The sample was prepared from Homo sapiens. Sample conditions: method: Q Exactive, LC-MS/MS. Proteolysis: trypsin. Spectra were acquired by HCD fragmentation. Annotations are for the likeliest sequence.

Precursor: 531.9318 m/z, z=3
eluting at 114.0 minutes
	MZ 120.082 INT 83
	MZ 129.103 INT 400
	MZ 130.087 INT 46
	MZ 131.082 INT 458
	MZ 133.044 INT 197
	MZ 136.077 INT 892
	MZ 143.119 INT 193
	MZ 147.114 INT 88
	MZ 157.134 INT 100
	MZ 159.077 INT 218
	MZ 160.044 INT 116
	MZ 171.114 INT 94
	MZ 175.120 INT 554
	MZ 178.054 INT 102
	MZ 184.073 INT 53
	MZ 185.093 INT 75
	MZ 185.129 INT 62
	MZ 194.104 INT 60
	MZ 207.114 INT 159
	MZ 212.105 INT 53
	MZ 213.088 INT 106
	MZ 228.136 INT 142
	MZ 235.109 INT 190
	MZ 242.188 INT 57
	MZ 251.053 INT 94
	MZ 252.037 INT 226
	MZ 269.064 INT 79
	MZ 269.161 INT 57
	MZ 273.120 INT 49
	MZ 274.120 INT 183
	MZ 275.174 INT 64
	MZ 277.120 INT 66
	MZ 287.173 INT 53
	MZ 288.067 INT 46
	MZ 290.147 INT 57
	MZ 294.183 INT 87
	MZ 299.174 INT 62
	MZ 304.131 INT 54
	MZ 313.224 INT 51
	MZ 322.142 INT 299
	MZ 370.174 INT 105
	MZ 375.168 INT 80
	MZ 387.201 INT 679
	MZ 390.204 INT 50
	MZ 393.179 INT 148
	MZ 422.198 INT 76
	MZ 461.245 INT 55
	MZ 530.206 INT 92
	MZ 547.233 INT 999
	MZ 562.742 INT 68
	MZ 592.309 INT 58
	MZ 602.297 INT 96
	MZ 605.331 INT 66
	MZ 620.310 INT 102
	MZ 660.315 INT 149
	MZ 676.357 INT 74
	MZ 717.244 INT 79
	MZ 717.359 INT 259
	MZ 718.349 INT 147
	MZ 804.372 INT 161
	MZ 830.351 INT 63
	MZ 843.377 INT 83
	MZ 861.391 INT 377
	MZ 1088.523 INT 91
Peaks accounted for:
175.12 y1
290.15 y2
387.20 y3
194.10 y3 2+
547.23 y4
274.12 y4 2+
660.32 y5
804.37 y7
861.39 y8
1088.52 y11
159.08 b2
322.14 b3
393.18 b4
620.31 b7
273.12 y2-NH3
370.17 y3-NH3
530.21 y4-NH3
843.38 y8-H2O
422.20 y8-H2O 2+
304.13 b3-H2O
375.17 b4-H2O
602.30 b7-H2O
131.08 a2
592.31 a7
143.12 internal LG-CO
157.13 internal AL-CO
171.11 internal LG
185.09 internal PN[Deamidated]-CO
185.13 internal AL
207.11 internal AY-CO
213.09 internal PN[Deamidated]
228.14 internal LGG
235.11 internal AY
299.17 internal ALGG
133.04 imm(C(cam))
136.08 imm(Y)
Proposed sequence: SAYALGGLGSGIC[Carbamidomethyl]PN[Deamidated]R
Estimated confidence: confident
Modifications: carbamidomethylation on C13 and deamidation on N15 | Calculated monoisotopic mass: 1592.7617 Da | Precursor error: +7.4 ppm | Intensity explained: 74% | Species: Homo sapiens | Neutral mass: 1592.774 Da